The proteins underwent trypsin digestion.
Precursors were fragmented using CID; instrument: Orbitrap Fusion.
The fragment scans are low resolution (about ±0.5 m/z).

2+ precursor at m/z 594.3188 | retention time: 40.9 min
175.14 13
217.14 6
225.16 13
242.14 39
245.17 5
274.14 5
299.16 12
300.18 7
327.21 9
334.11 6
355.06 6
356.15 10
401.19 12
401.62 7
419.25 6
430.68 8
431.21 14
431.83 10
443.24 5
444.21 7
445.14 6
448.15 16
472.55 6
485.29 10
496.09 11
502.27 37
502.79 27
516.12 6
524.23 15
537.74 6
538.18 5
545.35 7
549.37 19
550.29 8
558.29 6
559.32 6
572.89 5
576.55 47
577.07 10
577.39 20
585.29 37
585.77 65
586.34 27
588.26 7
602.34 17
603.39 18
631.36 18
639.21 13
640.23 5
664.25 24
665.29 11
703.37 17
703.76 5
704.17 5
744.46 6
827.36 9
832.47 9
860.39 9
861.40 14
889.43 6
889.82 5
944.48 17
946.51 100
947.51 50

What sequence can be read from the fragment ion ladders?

Precursor at m/z 594.3188 and 2+, hence neutral mass 1186.623 Da.

With water plus a proton (19.018) as the starting point, the y ladder from the C-terminus reads:
y1 175.14: +156.12 = R
y2 274.14: +99.00 = V
y4 444.21: +170.07 = a gap consistent with A + V, or G + L/I
y5 545.35: +101.14 = T
y6 602.34: +56.99 = G
y7 703.37: +101.03 = T
y8 832.47: +129.10 = E
y9 889.43: +56.96 = G
y10 946.51: +57.08 = G
How far from the last y ion to MH+? 241.12 = a gap consistent with K/Q + L/I

Starting from a proton (1.007), the b series reads from the N-terminus:
b2 242.14: +241.13 = a gap consistent with K/Q + L/I
b3 299.16: +57.02 = G
b4 356.15: +56.99 = G
b5 485.29: +129.14 = E
b 744.46: +259.17 = a gap consistent with C(+57.02) + V, or K/Q + M

What the steps support is {241.13}GGETGT{170.07}VR; they leave the rest open.

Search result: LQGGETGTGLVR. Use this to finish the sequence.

Gap 241.13 -> LQ (241.143)
Gap 170.07 -> GL (170.106)
Its calculated mass is 1186.631 Da, and the precursor gives 1186.623.

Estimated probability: 0.99
Assignments:
m/z 175.14: y1
m/z 274.14: y2
m/z 444.21: y4
m/z 545.35: y5
m/z 602.34: y6
m/z 703.37: y7
m/z 832.47: y8
m/z 889.43: y9
m/z 946.51: y10
m/z 537.74: y11^2
m/z 242.14: b2
m/z 299.16: b3
m/z 356.15: b4
m/z 485.29: b5
m/z 744.46: b8
m/z 225.16: b2-NH3
m/z 558.29: a6
m/z 585.77: parent-H2O^2
m/z 947.51: y10+i